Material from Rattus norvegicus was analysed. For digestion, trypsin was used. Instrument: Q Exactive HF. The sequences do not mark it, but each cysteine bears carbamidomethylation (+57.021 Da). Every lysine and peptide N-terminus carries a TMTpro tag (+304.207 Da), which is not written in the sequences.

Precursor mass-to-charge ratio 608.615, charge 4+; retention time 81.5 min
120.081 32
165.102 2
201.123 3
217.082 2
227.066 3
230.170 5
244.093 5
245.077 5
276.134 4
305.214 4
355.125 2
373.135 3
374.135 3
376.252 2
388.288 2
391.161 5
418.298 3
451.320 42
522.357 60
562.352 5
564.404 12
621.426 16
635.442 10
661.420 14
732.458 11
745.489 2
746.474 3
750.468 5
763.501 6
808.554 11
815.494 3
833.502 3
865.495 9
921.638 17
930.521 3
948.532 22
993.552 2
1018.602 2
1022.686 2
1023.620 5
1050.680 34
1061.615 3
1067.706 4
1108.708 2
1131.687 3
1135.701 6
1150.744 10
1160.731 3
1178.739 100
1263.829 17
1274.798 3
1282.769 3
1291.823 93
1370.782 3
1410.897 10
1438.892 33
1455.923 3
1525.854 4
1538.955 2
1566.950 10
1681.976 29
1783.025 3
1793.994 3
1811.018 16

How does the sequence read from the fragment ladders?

The uncharged mass of the precursor at m/z 608.615 (4+) is 2430.431 Da.

y ladder, read from the C-terminal end, beginning with water plus a proton (19.018):
y1 451.320: +432.302 = K(+304.21)
y2 522.357: +71.037 = A
y3 621.426: +99.069 = V
y4 750.468: +129.042 = E
y5 865.495: +115.027 = D
y6 993.552: +128.057 = Q
Delta mass, final y ion to intact peptide (MH+): 1437.89 = a gap, left open

b fragments, read from the N-terminus, starting with one proton (1.007):
b1 376.252: +375.245 = A with the terminal +304.21
b2 808.554: +432.302 = K(+304.21)
b3 921.638: +113.084 = L/I
b4 1050.680: +129.042 = E
b5 1178.739: +128.059 = Q
b6 1291.823: +113.084 = L/I
b7 1438.892: +147.069 = F
b8 1566.950: +128.058 = Q
b9 1681.976: +115.026 = D
b10 1811.018: +129.042 = E
Last b ion to MH+ minus water: 602.41 = a gap, left open

The matching sequence is AKLEQLFQDEVAK, which has a calculated mass of 2430.430 Da. The ladders do not distinguish L from I.

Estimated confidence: almost certain
Annotated peaks:
y1: 451.320
y2: 522.357
y3: 621.426
y4: 750.468
y5: 865.495
y6: 993.552
b1: 376.252
b2: 808.554
b3: 921.638
b4: 1050.680
b5: 1178.739
b6: 1291.823
b7: 1438.892
b8: 1566.950
b9: 1681.976
b10: 1811.018
y4-H2O: 732.458
b5-H2O: 1160.731
b6-NH3: 1274.798
b10-NH3: 1793.994
a4: 1022.686
a5: 1150.744
a6: 1263.829
a7: 1410.897
a8: 1538.955
a10: 1783.025
int(DE-CO): 217.082
int(DE-H2O): 227.066
int(QD): 244.093
int(DE): 245.077
int(FQ): 276.134
int(QDE-H2O): 355.125
int(QDE): 373.135
int(FQD): 391.161
F immonium: 120.081
cleaved tag: 305.214